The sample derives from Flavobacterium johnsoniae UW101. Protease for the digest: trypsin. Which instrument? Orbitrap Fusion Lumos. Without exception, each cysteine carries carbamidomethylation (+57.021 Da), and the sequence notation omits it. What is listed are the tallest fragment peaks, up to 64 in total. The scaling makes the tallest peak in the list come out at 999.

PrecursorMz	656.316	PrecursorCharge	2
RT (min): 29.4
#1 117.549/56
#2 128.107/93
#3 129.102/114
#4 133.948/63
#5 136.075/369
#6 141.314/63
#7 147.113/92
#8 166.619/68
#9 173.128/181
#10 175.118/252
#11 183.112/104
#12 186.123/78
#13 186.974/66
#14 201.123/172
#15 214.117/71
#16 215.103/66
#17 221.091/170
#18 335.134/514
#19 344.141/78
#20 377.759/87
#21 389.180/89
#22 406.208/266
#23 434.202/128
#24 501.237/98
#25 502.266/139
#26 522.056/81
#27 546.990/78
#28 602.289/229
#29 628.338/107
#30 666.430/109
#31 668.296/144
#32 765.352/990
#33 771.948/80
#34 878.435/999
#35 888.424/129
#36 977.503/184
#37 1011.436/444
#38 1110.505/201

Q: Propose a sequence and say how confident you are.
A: YGNVIYTNPDR - 0.99

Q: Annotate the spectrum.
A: imm Y (136.075), y1 (175.118), int(NV-CO) (186.123), int(NV) (214.117), b2 (221.091), b3 (335.134), a4 (406.208), b4 (434.202), y4 (501.237), y5 (602.289), y6 (765.352), y7 (878.435), y8 (977.503)